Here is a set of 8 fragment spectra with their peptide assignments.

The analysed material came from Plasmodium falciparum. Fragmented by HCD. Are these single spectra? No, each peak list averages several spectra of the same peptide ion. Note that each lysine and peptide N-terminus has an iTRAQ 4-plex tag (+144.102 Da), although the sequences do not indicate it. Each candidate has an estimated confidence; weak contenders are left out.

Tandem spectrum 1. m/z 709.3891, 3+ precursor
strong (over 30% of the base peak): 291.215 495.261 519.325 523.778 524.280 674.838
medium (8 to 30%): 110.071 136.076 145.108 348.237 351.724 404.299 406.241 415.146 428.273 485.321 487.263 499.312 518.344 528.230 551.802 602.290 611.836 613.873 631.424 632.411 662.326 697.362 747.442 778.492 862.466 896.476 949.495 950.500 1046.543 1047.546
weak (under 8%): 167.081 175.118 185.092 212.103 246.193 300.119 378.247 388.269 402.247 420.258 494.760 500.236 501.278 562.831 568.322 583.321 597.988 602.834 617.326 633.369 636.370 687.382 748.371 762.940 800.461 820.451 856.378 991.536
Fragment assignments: 291.215 y1; 404.299 y2; 518.344 y3; 631.424 y4; 778.492 y5; 762.940 y10++; 820.451 y11++; 487.263 b3; 602.290 b4; 495.261 b6++; 551.802 b7++; 617.326 b8++; 674.838 b9++; 748.371 b10++; 145.108 intact tag
Plausible peptides:
1. LNDDKDLMDFLNIK, probability 99%
PTMs: only the fixed ones

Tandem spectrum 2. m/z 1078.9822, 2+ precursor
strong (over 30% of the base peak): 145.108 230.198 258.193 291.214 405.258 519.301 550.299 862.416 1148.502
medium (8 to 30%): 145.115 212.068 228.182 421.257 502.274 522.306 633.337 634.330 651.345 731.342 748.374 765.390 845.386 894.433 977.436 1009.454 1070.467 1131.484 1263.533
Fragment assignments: 291.214 y1; 405.258 y2; 519.301 y3; 634.330 y4; 748.374 y5; 862.416 y6; 977.436 y7; 1148.502 y9; 1263.533 y10; 258.193 b1; 421.257 b2; 550.299 b3; 651.345 b4; 765.390 b5; 894.433 b6; 1009.454 b7; 502.274 y3-NH3; 731.342 y5-NH3; 845.386 y6-NH3; 1131.484 y9-NH3; 633.337 b4-H2O; 230.198 a1; 522.306 a3; 1070.467 parent-NH3++; 145.108 intact tag
Plausible peptides:
1. IYETNEDGNDNNDNNK, probability 99%
PTMs: only the fixed ones

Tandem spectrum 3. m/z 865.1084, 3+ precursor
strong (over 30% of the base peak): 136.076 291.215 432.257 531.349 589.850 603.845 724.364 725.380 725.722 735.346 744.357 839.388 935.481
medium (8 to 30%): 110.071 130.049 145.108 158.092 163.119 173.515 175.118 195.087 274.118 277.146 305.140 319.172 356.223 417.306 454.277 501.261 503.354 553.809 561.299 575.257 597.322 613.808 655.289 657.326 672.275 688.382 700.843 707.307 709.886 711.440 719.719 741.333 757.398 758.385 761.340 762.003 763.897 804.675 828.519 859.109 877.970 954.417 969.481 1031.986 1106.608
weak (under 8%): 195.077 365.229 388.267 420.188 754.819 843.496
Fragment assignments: 175.118 y1; 319.172 y3; 432.257 y4; 561.299 y5; 724.364 y6; 839.388 y7; 954.417 y8; 613.808 y9++; 657.326 y10++; 700.843 y11++; 744.357 y12++; 1031.986 y17++; 417.306 b1; 531.349 b2; 365.229 b4++; 828.519 b5; 1106.608 b7; 553.809 b7++; 597.322 b8++; 877.970 b12++; 935.481 b13++; 158.092 y1-NH3; 735.346 y12-H2O++; 711.440 b4-H2O; 356.223 b4-H2O++; 503.354 a2; 859.109 parent-H2O+++; 136.076 Y immonium; 145.108 intact tag; 725.380 y6 isotope
Plausible peptides:
1. KNPTVYDSSSKDDYEISGR, probability 99%
PTMs: only the fixed ones

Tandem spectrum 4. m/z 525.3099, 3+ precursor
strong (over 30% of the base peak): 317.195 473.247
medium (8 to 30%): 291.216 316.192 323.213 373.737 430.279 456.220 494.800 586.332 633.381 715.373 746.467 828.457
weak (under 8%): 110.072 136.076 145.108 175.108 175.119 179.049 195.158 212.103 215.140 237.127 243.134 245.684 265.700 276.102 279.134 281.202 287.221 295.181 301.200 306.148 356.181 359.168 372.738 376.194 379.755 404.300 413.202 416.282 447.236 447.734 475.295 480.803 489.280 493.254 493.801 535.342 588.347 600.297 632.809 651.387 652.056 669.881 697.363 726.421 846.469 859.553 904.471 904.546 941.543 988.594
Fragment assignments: 175.119 y1; 376.194 y3; 473.247 y4; 237.127 y4++; 586.332 y5; 715.373 y6; 828.457 y7; 941.543 y8; 633.381 b3; 317.195 b3++; 746.467 b4; 373.737 b4++; 859.553 b5; 430.279 b5++; 988.594 b6; 494.800 b6++; 359.168 y3-NH3; 456.220 y4-NH3; 697.363 y6-H2O; 212.103 internal PN; 215.140 internal LE-CO; 243.134 internal LE; 145.108 intact tag
Plausible peptides:
1. KTDILEIPNSR, probability 99%
PTMs: only the fixed ones

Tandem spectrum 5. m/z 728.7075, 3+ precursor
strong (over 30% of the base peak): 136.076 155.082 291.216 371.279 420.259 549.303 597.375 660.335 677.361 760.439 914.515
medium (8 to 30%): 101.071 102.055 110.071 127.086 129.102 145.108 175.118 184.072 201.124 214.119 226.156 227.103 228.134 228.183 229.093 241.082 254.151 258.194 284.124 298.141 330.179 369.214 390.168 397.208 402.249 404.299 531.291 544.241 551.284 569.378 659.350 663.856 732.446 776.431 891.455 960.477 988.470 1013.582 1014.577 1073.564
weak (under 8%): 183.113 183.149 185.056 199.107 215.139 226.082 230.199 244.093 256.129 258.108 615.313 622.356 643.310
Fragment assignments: 291.216 y1; 420.259 y2; 549.303 y3; 677.361 y4; 776.431 y5; 891.455 y6; 258.194 b1; 371.279 b2; 597.375 b4; 760.439 b5; 914.515 b7; 1013.582 b8; 402.249 y2-H2O; 531.291 y3-H2O; 659.350 y4-H2O; 660.335 y4-NH3; 330.179 y4-H2O++; 960.477 y7-H3PO4; 1073.564 y8-H3PO4; 663.856 y11-H3PO4++; 230.199 a1; 569.378 a4; 732.446 a5; 127.086 internal PG-CO; 155.082 internal PG; 199.107 internal PE-CO; 227.103 internal PE; 228.134 internal VQ; 254.151 internal PGV; 258.108 internal QE; 390.168 internal PEY; 544.241 internal PEYPG; 643.310 internal PEYPGV; 101.071 Q immonium; 102.055 E immonium; 136.076 Y immonium; 145.108 intact tag; 1014.577 b8 isotope
Plausible peptides:
1. LLPEYPGVLS[Phospho]DVQEEK, probability 99%
PTMs: phosphorylation on S10

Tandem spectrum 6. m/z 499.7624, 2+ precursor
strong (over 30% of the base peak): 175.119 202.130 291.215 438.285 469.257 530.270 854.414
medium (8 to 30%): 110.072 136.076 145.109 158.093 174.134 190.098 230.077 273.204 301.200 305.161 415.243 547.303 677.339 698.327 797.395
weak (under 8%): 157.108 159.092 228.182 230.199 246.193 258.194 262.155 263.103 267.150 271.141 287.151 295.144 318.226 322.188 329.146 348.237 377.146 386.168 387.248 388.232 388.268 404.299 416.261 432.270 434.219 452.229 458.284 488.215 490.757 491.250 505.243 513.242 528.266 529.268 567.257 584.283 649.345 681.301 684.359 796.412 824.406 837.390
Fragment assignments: 175.119 y1; 322.188 y2; 469.257 y3; 584.283 y4; 698.327 y5; 797.395 y6; 202.130 b1; 301.200 b2; 415.243 b3; 530.270 b4; 677.339 b5; 824.406 b6; 157.108 y1-H2O; 158.093 y1-NH3; 305.161 y2-NH3; 452.229 y3-NH3; 567.257 y4-NH3; 681.301 y5-NH3; 513.242 b4-NH3; 174.134 a1; 273.204 a2; 387.248 a3; 649.345 a5; 796.412 a6; 490.757 parent-H2O++; 491.250 parent-NH3++; 230.077 internal ND; 263.103 internal DF; 267.150 internal FF-CO; 295.144 internal FF; 329.146 internal VND; 377.146 internal NDF; 145.109 intact tag
Plausible peptides:
1. GVNDFFR, probability 99%
PTMs: only the fixed ones

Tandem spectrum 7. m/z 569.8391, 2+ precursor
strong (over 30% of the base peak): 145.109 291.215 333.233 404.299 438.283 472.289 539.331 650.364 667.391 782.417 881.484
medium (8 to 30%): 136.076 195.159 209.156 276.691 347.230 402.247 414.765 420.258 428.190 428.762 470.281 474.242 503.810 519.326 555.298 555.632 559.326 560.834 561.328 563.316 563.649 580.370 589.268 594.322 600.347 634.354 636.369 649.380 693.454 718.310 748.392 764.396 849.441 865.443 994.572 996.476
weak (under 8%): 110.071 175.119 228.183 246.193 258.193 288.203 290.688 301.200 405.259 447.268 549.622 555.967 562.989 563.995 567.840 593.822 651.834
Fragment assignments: 291.215 y1; 438.283 y2; 539.331 y3; 667.391 y4; 782.417 y5; 881.484 y6; 258.193 b1; 472.289 b3; 600.347 b4; 649.380 y4-H2O; 650.364 y4-NH3; 560.834 parent-H2O++; 561.328 parent-NH3++; 145.109 intact tag
Plausible peptides:
1. IVDQTFK, probability 99%
PTMs: only the fixed ones

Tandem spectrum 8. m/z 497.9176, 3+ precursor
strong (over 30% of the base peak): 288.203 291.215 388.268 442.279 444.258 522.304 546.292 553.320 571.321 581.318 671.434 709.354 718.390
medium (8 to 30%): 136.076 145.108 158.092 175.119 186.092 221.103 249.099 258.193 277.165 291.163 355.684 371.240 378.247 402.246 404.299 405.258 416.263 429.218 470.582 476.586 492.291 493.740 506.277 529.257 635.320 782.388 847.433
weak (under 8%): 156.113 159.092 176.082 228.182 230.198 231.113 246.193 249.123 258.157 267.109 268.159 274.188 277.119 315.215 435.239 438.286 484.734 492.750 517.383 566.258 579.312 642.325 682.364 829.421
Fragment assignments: 175.119 y1; 435.239 y3; 506.277 y4; 635.320 y5; 782.388 y6; 258.193 b1; 315.215 b2; 444.258 b3; 581.318 b4; 291.163 b4++; 355.684 b5++; 429.218 b6++; 493.740 b7++; 529.257 b8++; 158.092 y1-NH3; 258.157 y2-CH4SO; 371.240 y3-CH4SO; 442.279 y4-CH4SO; 571.321 y5-CH4SO; 718.390 y6-CH4SO; 847.433 y7-CH4SO; 484.734 b7-H2O++; 230.198 a1; 416.263 a3; 553.320 a4; 476.586 parent-CH4SO+++; 145.108 intact tag
Plausible peptides:
1. LGEHEFEALM[Oxidation]R, probability 99%
PTMs: oxidation on M10